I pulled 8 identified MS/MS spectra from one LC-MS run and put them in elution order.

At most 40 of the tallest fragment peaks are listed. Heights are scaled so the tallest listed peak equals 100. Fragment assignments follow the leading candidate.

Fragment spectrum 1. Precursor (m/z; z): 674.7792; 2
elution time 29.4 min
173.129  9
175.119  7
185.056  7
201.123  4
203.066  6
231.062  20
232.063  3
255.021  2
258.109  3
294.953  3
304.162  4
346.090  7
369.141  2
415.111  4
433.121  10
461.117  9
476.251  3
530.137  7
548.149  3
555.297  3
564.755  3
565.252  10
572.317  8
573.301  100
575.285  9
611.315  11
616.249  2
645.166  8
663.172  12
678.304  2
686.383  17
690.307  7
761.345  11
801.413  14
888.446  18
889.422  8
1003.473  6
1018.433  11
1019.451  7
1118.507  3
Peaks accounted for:
  175.119 y1
  304.162 y2
  476.251 y4
  573.301 y5
  686.383 y6
  801.413 y7
  888.446 y8
  1003.473 y9
  1118.507 y10
  231.062 b2
  346.090 b3
  461.117 b4
  548.149 b5
  663.172 b6
  530.137 b5-H2O
  645.166 b6-H2O
  203.066 a2
  433.121 a4
First choice: DDDDSDIPTAQ(+0.98)R 0.99
Explained intensity: 66% | Bond coverage: 9 of 11 | Order not shown by the fragments: T9-A10

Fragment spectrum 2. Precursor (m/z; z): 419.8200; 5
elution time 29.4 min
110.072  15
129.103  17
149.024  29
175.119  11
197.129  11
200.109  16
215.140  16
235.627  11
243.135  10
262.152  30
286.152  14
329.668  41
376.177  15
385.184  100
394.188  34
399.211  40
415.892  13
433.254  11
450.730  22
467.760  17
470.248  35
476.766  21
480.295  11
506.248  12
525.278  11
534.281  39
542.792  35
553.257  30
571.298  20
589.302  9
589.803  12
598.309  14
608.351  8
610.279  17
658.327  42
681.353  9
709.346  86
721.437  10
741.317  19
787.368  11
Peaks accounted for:
  175.119 y1
  262.152 y2
  399.211 y3
  200.109 y3++
  470.248 y4
  235.627 y4++
  571.298 y5
  286.152 y5++
  658.327 y6
  329.668 y6++
  787.368 y7
  394.188 y7++
  450.730 y8++
  480.295 b4
  608.351 b5
  721.437 b6
  433.254 b8++
  476.766 b9++
  534.281 b10++
  598.309 b11++
  385.184 y7-H2O++
  506.248 y9-NH3++
  467.760 b9-H2O++
  525.278 b10-H2O++
  589.302 b11-H2O++
  215.140 LE-CO internal
  243.135 LE internal
  110.072 immonium H
  589.803 b11-H2O++ M+1
First choice: TKLHQLSGSDQLESTAHSR 0.90
Explained intensity: 70% | Bond coverage: 14 of 18 | Order not shown by the fragments: T1-H4, S7-G8

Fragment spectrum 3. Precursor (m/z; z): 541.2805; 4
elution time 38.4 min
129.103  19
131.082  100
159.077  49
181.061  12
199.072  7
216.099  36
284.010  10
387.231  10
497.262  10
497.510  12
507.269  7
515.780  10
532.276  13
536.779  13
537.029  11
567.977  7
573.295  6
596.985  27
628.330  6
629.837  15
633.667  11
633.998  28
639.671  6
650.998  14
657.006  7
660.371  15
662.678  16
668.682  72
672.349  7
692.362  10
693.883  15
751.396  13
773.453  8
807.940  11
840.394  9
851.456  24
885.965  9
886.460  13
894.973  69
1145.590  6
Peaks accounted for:
  532.276 y4
  660.371 y5
  773.453 y6
  387.231 y6++
  515.780 y8++
  1145.590 y9
  573.295 y9++
  629.837 y10++
  693.883 y11++
  751.396 y12++
  807.940 y13++
  851.456 y14++
  567.977 y14+++
  894.973 y15++
  596.985 y15+++
  639.671 y16+++
  668.682 y17+++
  692.362 y18+++
  159.077 b2
  129.103 y1-H2O
  507.269 y8-NH3++
  885.965 y15-H2O++
  886.460 y15-NH3++
  131.082 a2
  536.779 p-H2O++++
  537.029 p-NH3++++
  216.099 SQ internal
First choice: SASQSSLDKLDQELKEQQK 0.99
Explained intensity: 80% | Bond coverage: 14 of 18 | Order not shown by the fragments: Q12-E13, E16-K19

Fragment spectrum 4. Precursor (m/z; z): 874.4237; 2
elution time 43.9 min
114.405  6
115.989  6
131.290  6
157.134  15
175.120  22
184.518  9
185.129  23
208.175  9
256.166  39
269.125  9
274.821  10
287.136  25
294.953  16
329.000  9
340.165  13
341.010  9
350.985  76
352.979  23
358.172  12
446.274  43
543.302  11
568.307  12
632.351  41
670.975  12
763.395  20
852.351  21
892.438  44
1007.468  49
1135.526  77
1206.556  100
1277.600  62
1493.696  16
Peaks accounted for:
  175.120 y1
  446.274 y4
  632.351 y5
  763.395 y6
  892.438 y7
  1007.468 y8
  1135.526 y9
  1206.556 y10
  1277.600 y11
  185.129 b2
  256.166 b3
  157.134 a2
  269.125 ASQ-H2O internal
  287.136 ASQ internal
  358.172 ASQA internal
First choice: ALASQAAQDEMWTAVR 0.99
Explained intensity: 69% | Bond coverage: 11 of 15 | Order not shown by the fragments: A1-L2, S4-Q5, T13-V15

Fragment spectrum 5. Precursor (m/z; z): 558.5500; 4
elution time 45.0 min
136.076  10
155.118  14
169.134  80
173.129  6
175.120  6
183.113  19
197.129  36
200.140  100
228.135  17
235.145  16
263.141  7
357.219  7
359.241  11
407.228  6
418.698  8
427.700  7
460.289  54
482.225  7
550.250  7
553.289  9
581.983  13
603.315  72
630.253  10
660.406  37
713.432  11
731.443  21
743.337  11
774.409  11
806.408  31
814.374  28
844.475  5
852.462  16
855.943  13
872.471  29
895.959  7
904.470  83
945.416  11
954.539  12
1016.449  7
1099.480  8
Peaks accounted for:
  482.225 y4
  427.700 y7++
  806.408 y13++
  855.943 y14++
  904.470 y15++
  603.315 y15+++
  228.135 b2
  418.698 y7-H2O++
  774.409 y13-CH4SO++
  872.471 y15-CH4SO++
  895.959 y15-NH3++
  407.228 b4-NH3
  200.140 a2
  169.134 PV-CO internal
  197.129 PV internal
  235.145 VY-CO internal
  263.141 VY internal
  136.076 immonium Y
First choice: NLPVPVYLRPLDEKDTSM(+15.99)K 0.90
Explained intensity: 63% | Bond coverage: 6 of 18 | Order not shown by the fragments: N1-L2, P3-V4, Y7-D12, E13-D15, T16-K19

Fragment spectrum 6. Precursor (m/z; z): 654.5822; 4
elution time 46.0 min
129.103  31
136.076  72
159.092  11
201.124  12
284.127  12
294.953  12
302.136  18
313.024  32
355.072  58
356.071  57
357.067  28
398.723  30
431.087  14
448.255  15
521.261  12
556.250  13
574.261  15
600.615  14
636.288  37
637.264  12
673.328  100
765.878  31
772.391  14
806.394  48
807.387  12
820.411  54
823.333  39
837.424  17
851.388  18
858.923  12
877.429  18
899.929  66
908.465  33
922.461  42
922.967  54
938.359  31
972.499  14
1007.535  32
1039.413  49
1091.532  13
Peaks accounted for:
  521.261 y5
  636.288 y6
  806.394 y8
  877.429 y9
  1091.532 y11
  922.461 y18++
  574.261 b6
  673.328 b7
  772.391 b8
  820.411 b16++
  129.103 y1-H2O
  556.250 b6-H2O
  136.076 immonium Y
  922.967 y18++ M+1
First choice: TRDGGSVVGASVFYKDVAGLDTEGSK 0.90
Explained intensity: 44% | Bond coverage: 9 of 25 | Order not shown by the fragments: T1-S6, G9-K15, G19-L20, T22-K26

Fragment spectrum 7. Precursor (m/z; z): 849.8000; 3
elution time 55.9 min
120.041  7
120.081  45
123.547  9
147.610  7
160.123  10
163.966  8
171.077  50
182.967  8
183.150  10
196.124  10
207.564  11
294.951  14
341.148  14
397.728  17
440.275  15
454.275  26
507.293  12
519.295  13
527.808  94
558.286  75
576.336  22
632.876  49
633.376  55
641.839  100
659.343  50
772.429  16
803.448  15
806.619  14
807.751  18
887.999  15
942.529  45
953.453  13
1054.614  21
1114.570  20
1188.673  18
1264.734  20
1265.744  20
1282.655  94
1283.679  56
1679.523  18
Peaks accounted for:
  558.286 y5
  659.343 y6
  772.429 y7
  942.529 y9
  1114.570 y11
  1282.655 y13
  641.839 y13++
  1188.673 y23++
  1265.744 b11
  633.376 b11++
  803.448 b15++
  519.295 b9-H2O++
  341.148 PAGD internal
  120.081 immonium F
First choice: (+42.01)-ERPISLGIFPLPAGDGLLTPDAQK 0.90
Explained intensity: 51% | Bond coverage: 7 of 23 | Order not shown by the fragments: R2-L11, P12-A13, G14-D15, G16-L17, P20-K24

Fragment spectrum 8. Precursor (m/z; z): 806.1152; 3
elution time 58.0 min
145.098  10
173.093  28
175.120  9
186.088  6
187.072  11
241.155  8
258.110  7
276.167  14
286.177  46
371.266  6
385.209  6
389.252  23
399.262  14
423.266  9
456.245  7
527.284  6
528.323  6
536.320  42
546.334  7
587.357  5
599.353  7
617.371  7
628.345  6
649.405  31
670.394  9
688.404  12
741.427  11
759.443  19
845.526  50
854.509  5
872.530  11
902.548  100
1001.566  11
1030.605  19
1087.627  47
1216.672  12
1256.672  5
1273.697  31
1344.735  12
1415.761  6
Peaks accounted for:
  175.120 y1
  276.167 y2
  389.252 y3
  536.320 y4
  649.405 y5
  845.526 y7
  423.266 y7++
  902.548 y8
  1030.605 y9
  1087.627 y10
  1216.672 y11
  1273.697 y12
  1344.735 y13
  1415.761 y14
  173.093 b2
  286.177 b3
  399.262 b4
  546.334 b5
  617.371 b6
  688.404 b7
  759.443 b8
  872.530 b9
  1001.566 b10
  1256.672 y12-NH3
  628.345 y12-H2O++
  528.323 b5-H2O
  599.353 b6-H2O
  670.394 b7-H2O
  741.427 b8-H2O
  854.509 b9-H2O
  145.098 a2
  371.266 a4
  186.088 GQ internal
  187.072 GE internal
  258.110 AGE internal
  385.209 AALE internal
First choice: TALLFAAALEAAGEGQGPVLFLTR 0.99
Explained intensity: 96% | Bond coverage: 21 of 23 | Order not shown by the fragments: T1-A2, P18-V19

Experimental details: The analysed material came from Homo sapiens. Peptides were generated by digestion with trypsin. The experiment used HCD for fragmentation.